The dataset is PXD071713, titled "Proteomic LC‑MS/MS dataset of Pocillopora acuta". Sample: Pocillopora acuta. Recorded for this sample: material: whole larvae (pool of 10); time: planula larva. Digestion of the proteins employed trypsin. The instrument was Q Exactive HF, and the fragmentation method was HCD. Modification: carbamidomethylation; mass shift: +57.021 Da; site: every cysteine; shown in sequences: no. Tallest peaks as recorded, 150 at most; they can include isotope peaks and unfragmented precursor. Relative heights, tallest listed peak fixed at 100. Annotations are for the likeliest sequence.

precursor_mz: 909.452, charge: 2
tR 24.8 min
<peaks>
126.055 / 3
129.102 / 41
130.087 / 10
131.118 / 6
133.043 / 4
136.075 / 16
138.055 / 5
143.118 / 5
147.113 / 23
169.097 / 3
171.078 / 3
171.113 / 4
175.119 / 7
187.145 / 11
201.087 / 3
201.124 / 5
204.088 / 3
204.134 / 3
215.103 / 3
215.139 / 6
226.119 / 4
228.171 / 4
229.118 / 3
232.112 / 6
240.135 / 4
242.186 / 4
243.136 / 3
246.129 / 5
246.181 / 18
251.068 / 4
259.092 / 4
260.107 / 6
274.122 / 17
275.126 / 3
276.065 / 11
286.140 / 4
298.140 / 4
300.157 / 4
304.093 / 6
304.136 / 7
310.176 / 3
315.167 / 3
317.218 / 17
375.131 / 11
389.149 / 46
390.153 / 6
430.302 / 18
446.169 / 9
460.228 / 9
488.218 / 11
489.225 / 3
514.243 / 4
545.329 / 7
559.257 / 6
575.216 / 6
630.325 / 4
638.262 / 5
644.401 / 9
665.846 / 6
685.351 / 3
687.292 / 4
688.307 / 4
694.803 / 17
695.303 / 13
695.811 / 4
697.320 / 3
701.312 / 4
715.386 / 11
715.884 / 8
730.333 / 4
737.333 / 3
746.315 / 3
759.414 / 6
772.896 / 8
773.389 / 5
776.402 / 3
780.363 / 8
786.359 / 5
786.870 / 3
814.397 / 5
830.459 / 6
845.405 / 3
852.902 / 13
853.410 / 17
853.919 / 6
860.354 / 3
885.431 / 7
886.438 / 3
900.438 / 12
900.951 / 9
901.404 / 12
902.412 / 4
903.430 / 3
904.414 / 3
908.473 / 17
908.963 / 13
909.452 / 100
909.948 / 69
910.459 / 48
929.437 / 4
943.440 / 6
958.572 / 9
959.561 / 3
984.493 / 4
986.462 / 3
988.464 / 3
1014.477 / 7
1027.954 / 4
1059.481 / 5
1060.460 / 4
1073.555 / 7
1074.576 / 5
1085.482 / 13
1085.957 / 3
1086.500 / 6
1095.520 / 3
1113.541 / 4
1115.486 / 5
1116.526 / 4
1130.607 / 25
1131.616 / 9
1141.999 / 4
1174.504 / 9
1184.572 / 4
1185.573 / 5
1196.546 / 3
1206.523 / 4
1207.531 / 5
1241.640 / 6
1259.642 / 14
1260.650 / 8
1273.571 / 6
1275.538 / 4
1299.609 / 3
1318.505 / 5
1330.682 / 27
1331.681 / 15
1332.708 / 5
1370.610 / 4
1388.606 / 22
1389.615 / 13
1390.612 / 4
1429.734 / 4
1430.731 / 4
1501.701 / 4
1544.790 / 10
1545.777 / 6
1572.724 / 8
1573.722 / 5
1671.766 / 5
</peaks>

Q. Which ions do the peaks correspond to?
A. 909.452 [prec++] | 909.948 [prec++ isotope] | 389.149 [b3+] | 129.102 [y1-H2O+] | 1330.682 [y13+] | 1130.607 [y11+] | 147.113 [y1+] | 1388.606 [b13+] | 430.302 [y4+] | 246.181 [y2+] | 694.803 [b13++] | 317.218 [y3+] | 853.410 [y16++ isotope] | 274.122 [b2+] | 1331.681 [y13+ isotope] | 1259.642 [y12+] | 695.303 [b13++ isotope] | 1389.615 [b13+ isotope] | 852.902 [y16++] | 900.438 [prec-H2O++] | 276.065 [CD internal] | 488.218 [b4+] | 375.131 [CDV internal] | 715.386 [y14++] | 1544.790 [y15+] | 130.087 [y1-NH3+] | 958.572 [y9+] | 644.401 [y6+] | 446.169 [CDVA internal] | 1174.504 [b11+] | 1131.616 [y11+ isotope] | 900.951 [prec-NH3++] | 1572.724 [b15+] | 1260.650 [y12+ isotope] | 772.896 [y15++] | 715.884 [y14++ isotope] | 545.329 [y5+] | 665.846 [y13++] | 830.459 [y8+] | 1273.571 [b12+] | 390.153 [b3+ isotope] | 759.414 [y7+] | 1241.640 [y12-H2O+] | 559.257 [b5+] | 853.919 [y16++ 2nd isotope] | 1671.766 [b16+] | 1573.722 [b15+ isotope] | 246.129 [a2+] | 1059.481 [b10+] | 143.118 [VA-CO internal] | 201.124 [DI-CO internal] | 1501.701 [b14+] | 1430.731 [y14+ isotope] | 688.307 [b6+] | 133.043 [imm(C(cam))] | 286.140 [DVA internal] | 228.171 [y2-H2O+] | 300.157 [VAE internal] | 171.113 [VA internal] | 630.325 [y12++] | 1390.612 [b13+ 2nd isotope] | 695.811 [b13++ 2nd isotope] | 1429.734 [y14+] | 1370.610 [b13-H2O+] | 215.103 [DV internal] | 489.225 [b4+ isotope] | 860.354 [b8+] | 315.167 [DKA internal] | 229.118 [DI internal] | 275.126 [b2+ isotope] | 201.087 [AE internal]

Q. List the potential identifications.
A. ICDVAEGDKADVDIAVK
P(correct): 99%

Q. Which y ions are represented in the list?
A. y1, y2, y3, y4, y5, y6, y7, y8, y9, y11, y12, y13, y14, y15 and y16.

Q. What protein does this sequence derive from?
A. Aldehyde dehydrogenase domain-containing protein (pdam_00012855, A0A3M6UUA9, Pocillopora damicornis), residues 75 to 91 (other genes whose proteins hold it: 1).

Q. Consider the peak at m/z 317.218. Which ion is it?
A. mz=317.218; ion=y3+; description=the last 3 residues (AVK), charge 1+

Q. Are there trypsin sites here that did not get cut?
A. 1 skipped, after K9.